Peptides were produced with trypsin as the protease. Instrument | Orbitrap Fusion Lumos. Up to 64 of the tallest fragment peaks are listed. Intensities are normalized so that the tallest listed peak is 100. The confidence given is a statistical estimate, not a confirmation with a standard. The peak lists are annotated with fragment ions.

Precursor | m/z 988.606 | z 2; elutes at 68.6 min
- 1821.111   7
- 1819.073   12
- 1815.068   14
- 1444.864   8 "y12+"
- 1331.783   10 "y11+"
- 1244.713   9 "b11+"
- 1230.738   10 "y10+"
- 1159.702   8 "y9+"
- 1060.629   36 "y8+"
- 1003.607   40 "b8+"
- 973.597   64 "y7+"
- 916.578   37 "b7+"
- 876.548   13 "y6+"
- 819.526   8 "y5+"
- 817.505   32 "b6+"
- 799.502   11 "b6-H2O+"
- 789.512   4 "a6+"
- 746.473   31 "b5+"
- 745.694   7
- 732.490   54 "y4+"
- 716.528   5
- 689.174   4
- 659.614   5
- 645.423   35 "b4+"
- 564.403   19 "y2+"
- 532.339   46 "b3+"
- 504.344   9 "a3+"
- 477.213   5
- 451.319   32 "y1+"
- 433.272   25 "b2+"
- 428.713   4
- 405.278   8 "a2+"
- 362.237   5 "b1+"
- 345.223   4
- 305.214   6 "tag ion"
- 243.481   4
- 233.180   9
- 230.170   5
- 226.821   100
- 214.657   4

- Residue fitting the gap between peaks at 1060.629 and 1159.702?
  The difference is 99.073, which corresponds to valine (V), residue mass 99.068.

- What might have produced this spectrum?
  (tmtpro)-GAVITAVSPGSPALK(tmtpro) [high, 99%]

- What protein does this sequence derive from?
  Probable periplasmic serine endoprotease DegP-like (algY, Q6MJH7), residues 296 to 310.

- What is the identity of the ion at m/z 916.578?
  m/z 916.578 is identified as b7+, representing the first 7 residues (GAVITAV), charge 1+.

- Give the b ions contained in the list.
  b1, b2, b3, b4, b5, b6, b7, b8 and b11.